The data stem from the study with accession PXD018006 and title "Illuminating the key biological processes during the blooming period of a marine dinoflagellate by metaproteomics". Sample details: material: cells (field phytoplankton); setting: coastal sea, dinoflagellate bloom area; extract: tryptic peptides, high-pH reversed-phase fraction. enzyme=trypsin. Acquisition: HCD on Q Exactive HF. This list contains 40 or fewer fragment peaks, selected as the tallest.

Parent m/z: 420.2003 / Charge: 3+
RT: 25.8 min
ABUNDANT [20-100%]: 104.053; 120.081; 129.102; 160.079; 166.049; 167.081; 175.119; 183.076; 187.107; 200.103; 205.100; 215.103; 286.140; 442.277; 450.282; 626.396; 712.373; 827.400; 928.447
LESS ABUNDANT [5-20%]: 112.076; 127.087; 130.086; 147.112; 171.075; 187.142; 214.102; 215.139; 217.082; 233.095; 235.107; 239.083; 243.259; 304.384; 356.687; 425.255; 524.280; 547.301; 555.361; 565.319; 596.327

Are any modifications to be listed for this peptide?
Negative.

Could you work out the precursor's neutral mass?
Mass (neutral) 1257.579 Da, computed as (m/z − 1.00728) × 3.

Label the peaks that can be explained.
imm F at 120.081; imm M at 104.053; y5 at 712.373; b2-NH3 at 183.076; y1-H2O at 129.102; b2 at 200.103; y6 at 827.400; y7 at 928.447; y3 at 450.282; y1 at 147.112; y1-NH3 at 130.086; y4-H2O at 547.301; y5(2+) at 356.687

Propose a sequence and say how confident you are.
AQMTDFDRFK (99%)

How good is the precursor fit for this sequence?
A theoretical m/z of 420.2010 puts the error at -1.7 ppm.